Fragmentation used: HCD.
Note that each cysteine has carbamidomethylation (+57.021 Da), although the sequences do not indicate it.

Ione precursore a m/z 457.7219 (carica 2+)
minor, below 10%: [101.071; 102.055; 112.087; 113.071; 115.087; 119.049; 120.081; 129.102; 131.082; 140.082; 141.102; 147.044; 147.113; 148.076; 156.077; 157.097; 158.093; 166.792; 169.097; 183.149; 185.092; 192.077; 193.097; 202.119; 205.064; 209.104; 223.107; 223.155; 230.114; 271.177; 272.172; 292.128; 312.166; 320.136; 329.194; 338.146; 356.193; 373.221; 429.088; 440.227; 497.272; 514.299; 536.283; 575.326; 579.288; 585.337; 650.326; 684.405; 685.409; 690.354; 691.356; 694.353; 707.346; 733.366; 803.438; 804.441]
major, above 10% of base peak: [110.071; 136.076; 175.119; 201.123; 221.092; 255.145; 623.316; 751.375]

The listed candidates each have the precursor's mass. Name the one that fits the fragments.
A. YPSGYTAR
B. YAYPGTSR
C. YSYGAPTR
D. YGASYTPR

Answer D: YGASYTPR. Number of matched b and y ions: 2 for A, 2 for B, 3 for C and 9 for D.

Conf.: 99%
Interpreted peaks: 136.076 -> Y immonium, 751.375 -> y7, 175.119 -> y1, 221.092 -> b2, 255.145 -> y2-NH3, 623.316 -> y5, 694.353 -> y6, 193.097 -> a2, 536.283 -> y4, 272.172 -> y2, 373.221 -> y3, 158.093 -> y1-NH3, 733.366 -> y7-H2O, 356.193 -> y3-NH3, 112.087 -> R-NH3 immonium, 292.128 -> b3